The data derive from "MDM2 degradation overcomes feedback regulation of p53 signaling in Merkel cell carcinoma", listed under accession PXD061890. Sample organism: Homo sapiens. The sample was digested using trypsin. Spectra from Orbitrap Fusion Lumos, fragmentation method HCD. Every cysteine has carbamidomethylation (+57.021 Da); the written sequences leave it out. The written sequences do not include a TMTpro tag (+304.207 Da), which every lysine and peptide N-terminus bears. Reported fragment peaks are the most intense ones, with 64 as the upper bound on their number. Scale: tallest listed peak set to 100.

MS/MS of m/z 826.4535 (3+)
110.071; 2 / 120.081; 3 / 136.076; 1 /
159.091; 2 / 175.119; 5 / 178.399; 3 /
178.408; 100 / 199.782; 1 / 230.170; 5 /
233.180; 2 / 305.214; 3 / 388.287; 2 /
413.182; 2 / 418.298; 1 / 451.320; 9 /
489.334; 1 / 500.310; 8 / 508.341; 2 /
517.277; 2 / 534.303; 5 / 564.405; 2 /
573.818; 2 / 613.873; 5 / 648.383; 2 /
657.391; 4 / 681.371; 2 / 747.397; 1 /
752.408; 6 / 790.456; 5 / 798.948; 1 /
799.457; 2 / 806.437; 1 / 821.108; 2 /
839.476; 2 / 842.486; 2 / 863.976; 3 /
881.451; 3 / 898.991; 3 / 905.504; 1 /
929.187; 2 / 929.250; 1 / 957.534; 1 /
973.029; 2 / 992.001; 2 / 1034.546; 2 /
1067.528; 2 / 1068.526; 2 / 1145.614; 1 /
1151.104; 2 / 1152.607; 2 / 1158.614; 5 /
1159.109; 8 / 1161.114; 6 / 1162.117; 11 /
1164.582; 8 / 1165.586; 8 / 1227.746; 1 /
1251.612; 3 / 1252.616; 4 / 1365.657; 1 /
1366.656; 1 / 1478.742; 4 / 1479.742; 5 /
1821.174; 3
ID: KFDLNSPWEAFPVYR - 0.99
Modified residues: only the fixed ones
Molecular formula: C106[13C]14H175N23[15N]4O29
Mass error: -0.5 ppm
Intensity explained: 32%
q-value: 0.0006
Protein: NADH dehydrogenase [ubiquinone] iron-sulfur protein 3, mitochondrial (NDUFS3, O75489)
Protein positions: 232-246
Species: Homo sapiens
Precursor neutral mass: 2476.339 Da
Residues whose order the peaks leave open: K1-D3, P12-Y14
Annotated peaks:
mz,ion
175.119,y1
534.303,y4
681.371,y5
752.408,y6
881.451,y7
1067.528,y8
1164.582,y9
1251.612,y10
1365.657,y11
1478.742,y12
500.310,b3 2+
613.873,b5 2+
657.391,b6 2+
798.948,b8 2+
898.991,b10 2+
517.277,y4-NH3
648.383,b6-H2O 2+
413.182,internal PWE
120.081,imm(F)
136.076,imm(Y)
159.091,imm(W)
305.214,intact tag
1068.526,y8 iso1
1165.586,y9 iso1
1252.616,y10 iso1
1366.656,y11 iso1
1479.742,y12 iso1